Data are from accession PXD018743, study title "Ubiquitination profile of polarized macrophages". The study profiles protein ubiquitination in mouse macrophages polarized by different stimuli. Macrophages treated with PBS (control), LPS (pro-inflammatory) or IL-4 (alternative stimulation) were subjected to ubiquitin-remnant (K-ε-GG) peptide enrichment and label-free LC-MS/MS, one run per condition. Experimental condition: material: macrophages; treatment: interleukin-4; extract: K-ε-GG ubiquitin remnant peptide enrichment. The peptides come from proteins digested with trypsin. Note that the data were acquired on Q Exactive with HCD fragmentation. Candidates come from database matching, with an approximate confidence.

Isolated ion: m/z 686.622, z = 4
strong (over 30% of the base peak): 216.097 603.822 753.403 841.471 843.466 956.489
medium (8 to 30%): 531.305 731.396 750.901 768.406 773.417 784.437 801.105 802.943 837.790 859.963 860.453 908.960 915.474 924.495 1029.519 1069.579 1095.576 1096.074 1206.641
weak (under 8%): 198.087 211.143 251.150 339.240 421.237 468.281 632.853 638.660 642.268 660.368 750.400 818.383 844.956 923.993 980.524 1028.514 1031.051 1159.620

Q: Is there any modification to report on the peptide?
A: The answer is no.

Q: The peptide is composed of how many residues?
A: Length: 24 residues.

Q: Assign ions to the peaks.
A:
ion	m/z
y(4)	531.305
y(7) +PGV	784.437
y(8) +G	841.471
y(8)^2	421.237
y(9) +D	956.489
y(10) +L	1069.579
y(11) +H	1206.641
y(11)^2	603.822
y(12)^2 +I	660.368
y(13)^2 +W	753.403
y(14)^2 +V	802.943
y(15)^2 +N	859.963
y(16)^2 +Q	923.993
y(18)^2 +TL	1031.051
y(19)^2 +E	1095.576
y(20)^2 +K	1159.620
y(20)^3	773.417
y(22)^3 +PL	843.466
y(22)^4	632.853
b(2) +TN	216.097
b(17)^2	980.524
y(16)-17^2	915.474
b(2)-18	198.087
int PL	211.143
int IH	251.150
int PLK	339.240
int PLKE	468.281
y(19)^2+i	1096.074

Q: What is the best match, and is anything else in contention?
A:
#1 TNPLKETLQNVWIHLDGPGVMRPK [99%]